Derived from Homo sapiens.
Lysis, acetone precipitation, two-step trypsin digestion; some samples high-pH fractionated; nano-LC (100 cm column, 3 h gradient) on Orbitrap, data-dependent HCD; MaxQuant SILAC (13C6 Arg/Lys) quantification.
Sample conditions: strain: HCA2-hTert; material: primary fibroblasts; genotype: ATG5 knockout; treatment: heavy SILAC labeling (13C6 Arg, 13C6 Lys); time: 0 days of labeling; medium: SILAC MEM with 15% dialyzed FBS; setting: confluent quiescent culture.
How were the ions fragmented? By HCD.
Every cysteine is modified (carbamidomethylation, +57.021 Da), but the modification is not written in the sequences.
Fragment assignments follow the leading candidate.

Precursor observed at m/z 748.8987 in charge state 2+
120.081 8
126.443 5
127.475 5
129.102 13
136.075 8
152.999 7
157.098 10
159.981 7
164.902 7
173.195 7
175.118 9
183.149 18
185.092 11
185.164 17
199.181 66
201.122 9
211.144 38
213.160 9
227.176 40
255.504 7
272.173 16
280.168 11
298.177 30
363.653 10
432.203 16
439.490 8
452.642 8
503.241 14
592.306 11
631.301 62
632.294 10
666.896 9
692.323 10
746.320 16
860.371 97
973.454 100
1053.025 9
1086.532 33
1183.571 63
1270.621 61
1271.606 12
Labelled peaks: 175.118 is y1 +R | 272.173 is y2 +P | 432.203 is y3 +C | 503.241 is y4 +A | 631.301 is y5 +Q | 746.320 is y6 +D | 860.371 is y7 +N | 973.454 is y8 +L | 1086.532 is y9 +L | 592.306 is y10++ +P | 1270.621 is y11 +S | 227.176 is b2 +LI | 199.181 is a2 | 157.098 is internal SP-CO | 183.149 is internal PL-CO | 185.092 is internal SP | 201.122 is internal IS | 211.144 is internal PL | 280.168 is internal ISP-H2O | 298.177 is internal ISP
Rank 1: LISPLLNDQACPR
Chance of being right: 99%
Alternatives: none
Elemental formula: C64H109N19O20S | Theoretical neutral mass: 1495.7817 Da | Error: +0.8 ppm | Cleavages seen: 11 of 12 | Neutral mass: 1495.783 Da